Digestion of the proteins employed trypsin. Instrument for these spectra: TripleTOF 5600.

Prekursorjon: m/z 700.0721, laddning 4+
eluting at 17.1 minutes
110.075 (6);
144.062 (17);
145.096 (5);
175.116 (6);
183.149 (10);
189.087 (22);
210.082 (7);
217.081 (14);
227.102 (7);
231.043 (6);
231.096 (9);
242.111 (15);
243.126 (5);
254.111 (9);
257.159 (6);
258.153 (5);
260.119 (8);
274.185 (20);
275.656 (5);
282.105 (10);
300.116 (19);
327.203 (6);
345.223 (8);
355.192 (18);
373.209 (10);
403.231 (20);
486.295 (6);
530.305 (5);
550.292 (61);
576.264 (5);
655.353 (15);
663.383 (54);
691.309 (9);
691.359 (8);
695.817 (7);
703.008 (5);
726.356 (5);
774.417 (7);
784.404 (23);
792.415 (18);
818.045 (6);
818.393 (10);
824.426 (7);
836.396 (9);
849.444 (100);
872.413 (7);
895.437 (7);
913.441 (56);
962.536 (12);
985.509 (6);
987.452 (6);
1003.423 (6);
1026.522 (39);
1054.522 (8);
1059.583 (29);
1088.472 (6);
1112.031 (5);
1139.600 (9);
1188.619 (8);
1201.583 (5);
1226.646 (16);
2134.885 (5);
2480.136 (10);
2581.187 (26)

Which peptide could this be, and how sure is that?
1) DTTEEDLRQLC(+305.07)EPLGEIFEVR, probability 85%
2) anything else, probability 15%

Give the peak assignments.
175.116 y1
189.087 a2
217.081 b2
227.102 internal EP
231.096 internal TE
257.159 y2-NH3
274.185 y2
275.656 y4++
300.116 b3-H2O
403.231 y3
530.305 y9++
550.292 y4
663.383 y5
695.817 p-NH3++++
703.008 y15+++
774.417 y6-H2O
792.415 y6
849.444 y7
962.536 y8
1003.423 b15++
1059.583 y9
1088.472 b9
1188.619 y10
1201.583 b10
2134.885 b16
2480.136 y18
2581.187 y19